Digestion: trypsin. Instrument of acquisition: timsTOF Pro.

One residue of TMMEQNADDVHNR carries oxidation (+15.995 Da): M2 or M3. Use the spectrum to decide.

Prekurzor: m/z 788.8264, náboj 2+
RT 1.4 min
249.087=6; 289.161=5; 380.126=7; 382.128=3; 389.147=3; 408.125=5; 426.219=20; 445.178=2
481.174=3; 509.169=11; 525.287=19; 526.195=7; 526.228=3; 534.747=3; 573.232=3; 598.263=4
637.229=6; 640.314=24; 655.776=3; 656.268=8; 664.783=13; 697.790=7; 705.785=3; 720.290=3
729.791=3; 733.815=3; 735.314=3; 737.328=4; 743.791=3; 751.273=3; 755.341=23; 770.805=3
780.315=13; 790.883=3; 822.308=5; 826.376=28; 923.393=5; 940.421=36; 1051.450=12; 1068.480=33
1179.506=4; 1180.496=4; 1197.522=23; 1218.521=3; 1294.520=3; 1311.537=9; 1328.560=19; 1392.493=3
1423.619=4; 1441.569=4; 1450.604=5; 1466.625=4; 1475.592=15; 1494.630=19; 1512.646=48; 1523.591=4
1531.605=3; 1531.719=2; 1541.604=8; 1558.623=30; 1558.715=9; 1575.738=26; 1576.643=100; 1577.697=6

Evidence: b2 at 249.087, y11^2 at 664.783 and y11 at 1328.560. Fits M2. Does not fit M3. Site = M2; peptide = TM[+15.9949]MEQNADDVHNR.

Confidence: 99%
Fragment matches:
prec 1576.64
y8 940.42
y9 1068.48
y7 826.38
y5 640.31
y10 1197.52
y6 755.34
y3 426.22
y4 525.29
y11 1328.56
y12 1475.59
y11^2 664.78
prec-17^2 780.32
y9-17 1051.45
b4 509.17
y11-17 1311.54
y11-17^2 656.27
b3 380.13
b2 249.09
b5 637.23
b7 822.31
y8-17 923.39
internal M[+15.9949]ME 408.13
y2 289.16
y10-18 1179.51
y6-18 737.33
y10-17 1180.50
y9^2 534.75
internal MEQ 389.15
y12-17^2 729.79
b5-64 573.23
y9-17^2 526.23
a4 481.17
b6 751.27
y11-18^2 655.78